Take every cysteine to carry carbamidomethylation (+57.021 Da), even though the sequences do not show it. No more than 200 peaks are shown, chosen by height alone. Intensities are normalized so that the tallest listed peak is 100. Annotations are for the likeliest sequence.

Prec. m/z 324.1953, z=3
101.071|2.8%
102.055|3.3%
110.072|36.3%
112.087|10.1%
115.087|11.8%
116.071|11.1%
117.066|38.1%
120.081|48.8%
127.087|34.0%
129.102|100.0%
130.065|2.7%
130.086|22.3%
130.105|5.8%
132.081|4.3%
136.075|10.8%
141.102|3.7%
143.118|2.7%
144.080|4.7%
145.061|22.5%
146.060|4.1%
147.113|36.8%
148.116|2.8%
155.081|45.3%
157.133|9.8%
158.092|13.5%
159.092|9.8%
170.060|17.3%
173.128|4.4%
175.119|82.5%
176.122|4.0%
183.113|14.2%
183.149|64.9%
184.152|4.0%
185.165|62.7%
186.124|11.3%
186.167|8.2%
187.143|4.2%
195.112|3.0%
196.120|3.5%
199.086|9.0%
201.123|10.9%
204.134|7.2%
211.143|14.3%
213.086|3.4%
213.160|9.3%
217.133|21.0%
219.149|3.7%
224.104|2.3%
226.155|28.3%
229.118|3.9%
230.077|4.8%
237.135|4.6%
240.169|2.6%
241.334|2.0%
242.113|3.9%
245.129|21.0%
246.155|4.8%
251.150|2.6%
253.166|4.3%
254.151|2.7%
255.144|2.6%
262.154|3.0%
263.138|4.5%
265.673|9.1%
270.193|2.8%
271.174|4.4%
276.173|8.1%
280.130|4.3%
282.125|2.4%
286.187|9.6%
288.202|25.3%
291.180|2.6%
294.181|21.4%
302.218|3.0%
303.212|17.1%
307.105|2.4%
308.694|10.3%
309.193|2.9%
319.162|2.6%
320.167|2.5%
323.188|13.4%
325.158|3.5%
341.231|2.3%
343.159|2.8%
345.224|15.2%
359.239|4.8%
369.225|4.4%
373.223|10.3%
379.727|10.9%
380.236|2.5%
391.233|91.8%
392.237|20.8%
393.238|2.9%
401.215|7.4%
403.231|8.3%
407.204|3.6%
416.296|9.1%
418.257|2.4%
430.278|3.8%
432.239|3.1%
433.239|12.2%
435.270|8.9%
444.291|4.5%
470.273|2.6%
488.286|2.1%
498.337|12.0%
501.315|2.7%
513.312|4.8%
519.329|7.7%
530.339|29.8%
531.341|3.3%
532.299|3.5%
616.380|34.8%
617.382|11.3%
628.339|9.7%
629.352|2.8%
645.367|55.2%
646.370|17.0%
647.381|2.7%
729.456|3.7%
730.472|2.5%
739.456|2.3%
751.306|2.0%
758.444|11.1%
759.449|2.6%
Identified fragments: 147.113 -> y1 | 294.181 -> y2 | 391.233 -> y3 | 196.120 -> y3^2 | 519.329 -> y4 | 616.380 -> y5 | 308.694 -> y5^2 | 145.061 -> b2 | 242.113 -> b3 | 129.102 -> y1-18 | 130.086 -> y1-17 | 373.223 -> y3-18 | 501.315 -> y4-18 | 224.104 -> b3-18 | 117.066 -> a2 | 470.273 -> int(PKPF) | 120.081 -> immonium F | 130.105 -> y1-18 13C | 148.116 -> y1 13C | 309.193 -> y5^2 13C | 392.237 -> y3 13C | 393.238 -> y3 13C2 | 617.382 -> y5 13C
First choice: SGPLPKPFK
Chance of being right: 99%
Chemical formula: C47H75N11O11; Mass error: -0.7 ppm; Intensity explained: 32%; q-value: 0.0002; Source protein: Bystin (NCU08323, Q7SA65); Residues: 217-225; Order not shown by the fragments: S1-G2

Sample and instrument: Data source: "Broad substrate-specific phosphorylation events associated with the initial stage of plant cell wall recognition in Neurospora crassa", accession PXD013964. Species sampled: Neurospora crassa. Sample conditions: strain: FGSC 2489; genotype: wild type; medium: Vogel's salts, pre-grown on 2% sucrose; treatment: glucomannodextrins; dose: 2 mM; time: 2 minute. The peptides result from digestion with trypsin. Spectra from Q Exactive.